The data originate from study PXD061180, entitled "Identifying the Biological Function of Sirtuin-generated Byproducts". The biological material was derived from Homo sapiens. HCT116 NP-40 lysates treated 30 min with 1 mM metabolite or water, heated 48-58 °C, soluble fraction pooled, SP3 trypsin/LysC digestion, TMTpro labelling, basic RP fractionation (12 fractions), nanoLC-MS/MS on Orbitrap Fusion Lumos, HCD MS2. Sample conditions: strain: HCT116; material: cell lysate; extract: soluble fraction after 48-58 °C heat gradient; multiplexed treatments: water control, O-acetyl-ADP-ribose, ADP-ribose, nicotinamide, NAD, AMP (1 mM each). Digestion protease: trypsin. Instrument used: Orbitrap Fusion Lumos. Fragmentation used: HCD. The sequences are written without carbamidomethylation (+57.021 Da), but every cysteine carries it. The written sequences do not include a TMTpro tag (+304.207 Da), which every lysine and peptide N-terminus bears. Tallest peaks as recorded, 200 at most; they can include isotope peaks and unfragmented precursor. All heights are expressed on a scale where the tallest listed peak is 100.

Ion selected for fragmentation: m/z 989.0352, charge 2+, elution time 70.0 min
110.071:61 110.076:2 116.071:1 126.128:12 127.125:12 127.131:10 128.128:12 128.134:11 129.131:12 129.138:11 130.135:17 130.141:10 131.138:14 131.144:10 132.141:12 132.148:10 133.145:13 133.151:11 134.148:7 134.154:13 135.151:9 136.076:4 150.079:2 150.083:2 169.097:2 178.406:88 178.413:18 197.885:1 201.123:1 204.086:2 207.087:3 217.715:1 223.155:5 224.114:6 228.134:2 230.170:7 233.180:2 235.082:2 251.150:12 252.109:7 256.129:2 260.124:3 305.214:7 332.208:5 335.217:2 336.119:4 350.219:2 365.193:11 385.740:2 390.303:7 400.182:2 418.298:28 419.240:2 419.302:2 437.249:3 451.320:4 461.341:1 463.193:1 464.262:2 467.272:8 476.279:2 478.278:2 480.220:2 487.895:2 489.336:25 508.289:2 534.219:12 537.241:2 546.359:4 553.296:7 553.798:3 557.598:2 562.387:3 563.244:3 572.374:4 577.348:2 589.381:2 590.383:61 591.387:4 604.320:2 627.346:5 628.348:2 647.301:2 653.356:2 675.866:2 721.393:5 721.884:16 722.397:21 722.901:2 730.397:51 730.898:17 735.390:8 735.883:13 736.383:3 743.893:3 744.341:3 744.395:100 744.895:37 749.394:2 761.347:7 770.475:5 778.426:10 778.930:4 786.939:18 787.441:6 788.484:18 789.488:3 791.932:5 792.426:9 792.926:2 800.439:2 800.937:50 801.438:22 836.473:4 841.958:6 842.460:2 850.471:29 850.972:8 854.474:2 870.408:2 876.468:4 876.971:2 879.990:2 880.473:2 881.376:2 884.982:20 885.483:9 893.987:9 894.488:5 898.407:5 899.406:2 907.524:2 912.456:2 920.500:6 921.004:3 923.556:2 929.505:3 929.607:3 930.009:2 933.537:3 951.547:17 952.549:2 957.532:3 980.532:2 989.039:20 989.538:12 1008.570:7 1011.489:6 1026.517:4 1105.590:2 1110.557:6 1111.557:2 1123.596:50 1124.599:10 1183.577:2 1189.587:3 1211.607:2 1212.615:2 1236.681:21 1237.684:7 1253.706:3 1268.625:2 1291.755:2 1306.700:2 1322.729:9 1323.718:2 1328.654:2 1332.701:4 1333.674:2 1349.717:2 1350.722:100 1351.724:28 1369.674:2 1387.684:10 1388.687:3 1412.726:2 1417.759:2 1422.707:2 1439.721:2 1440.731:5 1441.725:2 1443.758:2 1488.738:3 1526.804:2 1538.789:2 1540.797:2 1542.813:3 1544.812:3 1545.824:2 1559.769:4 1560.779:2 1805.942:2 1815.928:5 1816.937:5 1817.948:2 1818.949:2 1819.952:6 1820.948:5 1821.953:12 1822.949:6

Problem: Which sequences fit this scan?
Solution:
1. LATPTYGDLNHLVSAT | almost certain, 99%

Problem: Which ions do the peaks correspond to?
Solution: Imm-H (110.071), tag reporter (126.128), tag reporter (127.125), tag reporter (127.131), tag reporter (128.128), tag reporter (128.134), tag reporter (129.131), tag reporter (129.138), tag reporter (130.135), tag reporter (130.141), tag reporter (131.138), tag reporter (131.144), tag reporter (132.141), tag reporter (132.148), tag reporter (133.145), tag reporter (133.151), tag reporter (134.148), tag reporter (134.154), tag reporter (135.151), Imm-Y (136.076), int HL-CO (223.155), int NH-CO (224.114), int LN (228.134), int HL (251.150), int NH (252.109), y(3)-H2O (260.124), whole tag (305.214), int YGD (336.119), int HLV (350.219), int LNH (365.193), a(1) (390.303), int GDLN (400.182), b(1) (418.298), b(1) iso1 (419.302), int HLVS (437.249), a(2) (461.341), int NHLV (464.262), int LNHL (478.278), int DLNH (480.220), b(2) (489.336), int PTYGD (534.219), a(3) (562.387), b(3)-H2O (572.374), b(3) (590.383), b(3) iso1 (591.387), y(6) (627.346), y(6) iso1 (628.348), int PTYGDL (647.301), b(11)-H2O(2+) (735.390), b(11)-NH3(2+) (735.883), b(11)-NH3(2+) iso1 (736.383), b(11)(2+) (744.395), b(11)(2+) iso1 (744.895), b(5)-H2O (770.475), b(5) (788.484), b(5) iso1 (789.488), b(12)-H2O(2+) (791.932), b(12)-NH3(2+) (792.426), b(12)-NH3(2+) iso1 (792.926), b(12)(2+) (800.937), b(12)(2+) iso1 (801.438), b(13)-NH3(2+) (841.958), b(13)-NH3(2+) iso1 (842.460), b(13)(2+) (850.471), b(13)(2+) iso1 (850.972), y(8) (854.474), b(14)-H2O(2+) (884.982), b(14)-H2O(2+) iso1 (885.483), b(14)(2+) (893.987), b(14)(2+) iso1 (894.488), b(15)-H2O(2+) (920.500), b(15)-H2O(2+) iso1 (921.004), a(6) (923.556), b(15)(2+) (929.505), b(15)(2+) iso1 (930.009), b(6)-H2O (933.537), b(6) (951.547), b(6) iso1 (952.549), precursor(2+) (989.039), precursor(2+) iso1 (989.538), b(7) (1008.570), y(10) (1026.517), b(8)-H2O (1105.590), b(8) (1123.596), b(8) iso1 (1124.599), y(11) (1189.587), b(9) (1236.681), b(9) iso1 (1237.684), a(10) (1322.729), b(10)-H2O (1332.701), b(10) (1350.722), b(10) iso1 (1351.724), y(13)-H2O (1369.674), y(13) (1387.684), y(13) iso1 (1388.687), y(14) (1488.738), y(15) (1559.769), y(15) iso1 (1560.779)

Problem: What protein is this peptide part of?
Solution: Tubulin beta-3 chain (TUBB3, Q13509), residues 217 to 232.

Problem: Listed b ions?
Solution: b1, b2, b3, b5, b6, b7, b8, b9, b10, b11, b12, b13, b14 and b15.

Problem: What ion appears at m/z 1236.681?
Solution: Assignment for m/z 1236.681: b(9), i.e. the first 9 residues (LATPTYGDL), charge 1+.